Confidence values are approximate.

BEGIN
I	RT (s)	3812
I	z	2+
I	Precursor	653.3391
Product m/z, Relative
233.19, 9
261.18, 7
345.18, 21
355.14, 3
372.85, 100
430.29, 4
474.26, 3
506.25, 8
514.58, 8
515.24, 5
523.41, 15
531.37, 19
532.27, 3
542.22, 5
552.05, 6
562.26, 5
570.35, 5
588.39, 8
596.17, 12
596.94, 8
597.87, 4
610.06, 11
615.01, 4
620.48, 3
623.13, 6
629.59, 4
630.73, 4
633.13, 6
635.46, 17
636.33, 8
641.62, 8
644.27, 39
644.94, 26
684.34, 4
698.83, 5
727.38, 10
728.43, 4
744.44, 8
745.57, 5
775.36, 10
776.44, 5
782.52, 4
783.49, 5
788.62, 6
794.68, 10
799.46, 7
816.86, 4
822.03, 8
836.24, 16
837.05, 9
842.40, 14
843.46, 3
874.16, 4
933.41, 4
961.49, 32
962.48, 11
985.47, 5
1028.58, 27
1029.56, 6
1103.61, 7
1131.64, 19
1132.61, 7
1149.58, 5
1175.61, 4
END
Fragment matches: a2 at 233.19 | b2 at 261.18 | y3 at 345.18 | y7++ at 372.85 | y4 at 474.26 | y9++ at 523.41 | y5 at 531.37 | y5 isotope at 532.27 | b4 at 562.26 | precursor-H2O++ at 644.27 | y7-NH3 at 727.38 | y7-NH3 isotope at 728.43 | y7 at 744.44 | y7 isotope at 745.57 | b6 at 775.36 | b6 isotope at 776.44 | y8-NH3 at 842.40 | y8-NH3 isotope at 843.46 | b8 at 961.49 | b8 isotope at 962.48 | y9-NH3 at 1028.58 | y9-NH3 isotope at 1029.56 | a10 at 1103.61 | b10 at 1131.64 | b10 isotope at 1132.61 | y10-NH3 at 1175.61
Assignment: LFWDGRGEGLR
Probability: 99%
Runners-up: -
PTMs: none; Molecular formula: C59H88N18O16; Calculated monoisotopic mass: 1304.6626 Da; Intensity explained: 59%; Bond coverage: 6 of 10; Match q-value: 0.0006; Protein's organism: Homo sapiens; Cleavage: one end was not made by the enzyme; Order not fixed by the main ion series: L1-F2, W3-D4, G5-R6, G9-L10

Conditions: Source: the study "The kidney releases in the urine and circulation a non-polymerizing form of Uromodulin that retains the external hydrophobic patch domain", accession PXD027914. Taxonomy: Homo sapiens. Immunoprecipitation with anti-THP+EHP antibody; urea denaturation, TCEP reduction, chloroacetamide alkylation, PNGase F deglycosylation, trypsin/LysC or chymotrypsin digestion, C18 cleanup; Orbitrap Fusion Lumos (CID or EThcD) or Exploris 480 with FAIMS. Experimental condition: method: Orbitrap Fusion Lumos, trypsin digest, CID. Protease for the digest: trypsin. Note that fragmentation was by CID. Low-resolution MS/MS; allow 0.5 m/z on fragment masses.